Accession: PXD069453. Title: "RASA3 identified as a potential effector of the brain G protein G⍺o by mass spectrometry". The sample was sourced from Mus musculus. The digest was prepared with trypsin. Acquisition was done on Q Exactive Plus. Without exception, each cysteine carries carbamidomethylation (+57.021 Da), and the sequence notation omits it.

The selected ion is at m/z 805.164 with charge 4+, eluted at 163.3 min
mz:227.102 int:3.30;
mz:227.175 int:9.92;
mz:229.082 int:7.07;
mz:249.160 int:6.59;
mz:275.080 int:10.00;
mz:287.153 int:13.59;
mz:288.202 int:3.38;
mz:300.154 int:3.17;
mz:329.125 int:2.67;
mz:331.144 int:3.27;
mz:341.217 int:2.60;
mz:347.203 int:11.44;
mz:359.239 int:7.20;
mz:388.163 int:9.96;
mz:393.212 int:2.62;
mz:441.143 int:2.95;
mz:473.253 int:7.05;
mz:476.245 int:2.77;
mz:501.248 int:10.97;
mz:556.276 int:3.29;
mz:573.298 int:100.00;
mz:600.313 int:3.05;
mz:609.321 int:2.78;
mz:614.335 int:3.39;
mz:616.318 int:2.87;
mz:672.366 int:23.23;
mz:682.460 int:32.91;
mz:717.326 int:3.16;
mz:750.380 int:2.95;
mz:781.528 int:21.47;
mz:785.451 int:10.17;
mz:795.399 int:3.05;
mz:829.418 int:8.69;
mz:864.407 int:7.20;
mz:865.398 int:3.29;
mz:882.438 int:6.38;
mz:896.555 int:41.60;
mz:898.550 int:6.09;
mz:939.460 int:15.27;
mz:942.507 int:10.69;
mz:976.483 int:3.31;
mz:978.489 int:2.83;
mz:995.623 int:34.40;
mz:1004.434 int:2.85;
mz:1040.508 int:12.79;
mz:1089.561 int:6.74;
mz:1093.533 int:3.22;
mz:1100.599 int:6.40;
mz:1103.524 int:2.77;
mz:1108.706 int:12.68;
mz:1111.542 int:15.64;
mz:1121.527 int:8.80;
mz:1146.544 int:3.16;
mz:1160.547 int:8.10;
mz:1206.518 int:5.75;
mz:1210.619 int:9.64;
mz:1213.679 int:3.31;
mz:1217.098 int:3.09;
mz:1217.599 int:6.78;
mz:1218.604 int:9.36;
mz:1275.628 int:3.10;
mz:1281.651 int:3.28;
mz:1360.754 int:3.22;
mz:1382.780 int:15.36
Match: IPDRPYSLFEGM(+15.99)AGAVHFLSDILVPETAR (almost certain)
PTMs: oxidation on M12
Elemental formula: C146H225N37O43S
Matched intensity: 40%
Bond coverage: 14 of 28
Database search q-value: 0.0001
Protein: LanC-like protein 2 (Lancl2, Q9JJK2)
Protein positions: 410-438
Protein's organism: Mus musculus
Observed mass: 3216.627 Da
Order not fixed by the main ion series: I1-S7, M12-H17, S20-D21, T27-R29
Peak identities:
287.153 → y5++
347.203 → y3
476.245 → y4
556.276 → y5-NH3
573.298 → y5
672.366 → y6
785.451 → y7
829.418 → b7
882.438 → b24+++
898.550 → y8
942.507 → b8
1089.561 → b9
1100.599 → y10
1160.547 → b21++
1213.679 → y11
1217.098 → b22++
1217.599 → b22++ isotope
1218.604 → b10
1275.628 → b11
1360.754 → y12
Probable second peptide in the scan: VSCLGVTDDGMAVATGSWDSFLK, 3+, precursor 806.04. Ions: y5 609.321, y6 795.399, y8 939.460, b10 1004.434, y9 1040.508, y10 1111.542, b12 1206.518, y12 1281.651